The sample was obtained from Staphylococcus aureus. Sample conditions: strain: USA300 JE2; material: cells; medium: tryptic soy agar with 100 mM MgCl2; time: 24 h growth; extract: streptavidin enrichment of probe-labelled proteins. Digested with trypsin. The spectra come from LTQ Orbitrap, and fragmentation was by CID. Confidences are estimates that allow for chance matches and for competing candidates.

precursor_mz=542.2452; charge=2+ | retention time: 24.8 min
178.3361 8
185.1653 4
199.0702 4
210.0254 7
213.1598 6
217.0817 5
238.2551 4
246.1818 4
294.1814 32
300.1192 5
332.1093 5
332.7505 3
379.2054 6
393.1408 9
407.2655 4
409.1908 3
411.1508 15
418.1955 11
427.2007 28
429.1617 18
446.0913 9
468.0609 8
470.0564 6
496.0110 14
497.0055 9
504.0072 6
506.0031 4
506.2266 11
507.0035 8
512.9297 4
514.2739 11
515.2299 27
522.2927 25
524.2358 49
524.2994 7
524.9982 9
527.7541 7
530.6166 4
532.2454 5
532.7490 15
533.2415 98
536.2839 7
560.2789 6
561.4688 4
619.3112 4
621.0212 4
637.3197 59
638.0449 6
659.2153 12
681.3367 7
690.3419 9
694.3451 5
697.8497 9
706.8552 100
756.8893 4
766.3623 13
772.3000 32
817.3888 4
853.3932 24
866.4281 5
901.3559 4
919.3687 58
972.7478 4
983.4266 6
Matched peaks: y2 = 294.18 | y3 = 407.27 | y4 = 522.29 | y5 = 637.32 | y6 = 766.36 | y7 = 853.39 | y7++ = 427.20 | y5-H2O = 619.31 | y7-H2O++ = 418.20 | b3-H2O = 300.12 | b4-H2O = 429.16 | b6-H2O = 659.22 | b7-H2O = 772.30 | b8-H2O = 919.37 | parent-H2O++ = 533.24 | internal SE-H2O = 199.07 | internal SE = 217.08 | internal SED = 332.11
Putative peptide: ETSEDDLFK, probability 0.99
Formula: C46H70N10O20
Bonds covered: 6 of 8
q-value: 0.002